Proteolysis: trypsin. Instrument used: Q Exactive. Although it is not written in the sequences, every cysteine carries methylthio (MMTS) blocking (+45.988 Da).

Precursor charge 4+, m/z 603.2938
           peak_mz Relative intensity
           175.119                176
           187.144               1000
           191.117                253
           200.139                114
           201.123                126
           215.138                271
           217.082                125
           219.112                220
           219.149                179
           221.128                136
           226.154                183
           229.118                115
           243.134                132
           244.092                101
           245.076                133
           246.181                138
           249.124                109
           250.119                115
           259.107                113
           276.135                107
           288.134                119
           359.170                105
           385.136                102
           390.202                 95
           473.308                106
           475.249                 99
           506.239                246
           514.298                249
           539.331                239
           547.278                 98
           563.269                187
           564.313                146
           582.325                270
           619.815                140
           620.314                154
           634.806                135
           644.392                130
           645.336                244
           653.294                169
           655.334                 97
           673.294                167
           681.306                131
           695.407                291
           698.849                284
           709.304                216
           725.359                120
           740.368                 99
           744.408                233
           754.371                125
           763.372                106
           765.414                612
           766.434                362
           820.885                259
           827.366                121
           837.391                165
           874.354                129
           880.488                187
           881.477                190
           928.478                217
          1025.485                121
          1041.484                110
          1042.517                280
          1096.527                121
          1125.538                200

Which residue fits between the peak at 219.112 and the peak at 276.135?
The gap amounts to 57.023; the matching residue is glycine (G) at residue mass 57.021.

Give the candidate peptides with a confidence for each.
- FAGFTFVDESAIDEHVNNNRK	secure, 99%

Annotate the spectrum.
y5 645.336
y6 +V 744.408
y7 +H 881.477
y9 +DE 1125.538
y9++ 563.269
y10++ +I 619.815
y11++ +A 655.334
y12++ +S 698.849
y13++ +E 763.372
y14++ +D 820.885
y19++ 1096.527
b2 +FA 219.112
b3 +G 276.135
y13-H2O++ 754.371
b5-H2O 506.239
a2 191.117
y10++ isotope 620.314
Probable second peptide in the scan: APKPSTLANYYENLVK (3+, m/z 603.32): y2 246.181, y4 473.308, b6 582.325, b7 695.407, y6 765.414, b9 880.488, y7 928.478, y8 1042.517